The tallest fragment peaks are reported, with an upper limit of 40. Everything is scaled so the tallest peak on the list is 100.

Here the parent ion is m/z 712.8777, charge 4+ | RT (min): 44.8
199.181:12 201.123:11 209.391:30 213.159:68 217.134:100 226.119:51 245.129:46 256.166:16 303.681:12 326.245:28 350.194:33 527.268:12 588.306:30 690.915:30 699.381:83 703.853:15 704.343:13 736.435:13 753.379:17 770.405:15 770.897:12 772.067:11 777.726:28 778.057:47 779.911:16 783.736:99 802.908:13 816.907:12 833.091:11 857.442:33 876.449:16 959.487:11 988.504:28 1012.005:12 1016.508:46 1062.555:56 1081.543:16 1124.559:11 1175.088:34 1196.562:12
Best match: ALAPFPQTGTLFVVHSTSHSAPADAVAR
Probability correct: 90%
PTMs: none | Precursor mass error: +5.2 ppm | Explained intensity: 40% | Backbone bonds with an ion: 12 of 27
Labelled peaks: y7 (699.381), y7²⁺ (350.194), y8 (770.405), y9 (857.442), y11 (1081.543), y14²⁺ (703.853), y15²⁺ (753.379), y16²⁺ (802.908), y17²⁺ (876.449), y20²⁺ (1012.005), y21²⁺ (1062.555), y23²⁺ (1175.088), y23³⁺ (783.736), b3 (256.166)

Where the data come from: Sample species: Burkholderia sp. H5.7(2011). Conditions of this sample: strain: SRS-46; genome: SAMN08567954; material: cells; treatment: uranyl nitrate; dose: 1000 µM uranium; time: 1 day; medium: 4 M medium with 0.04% yeast extract. Protease for the digest: trypsin. Analysis was carried out on Q Exactive.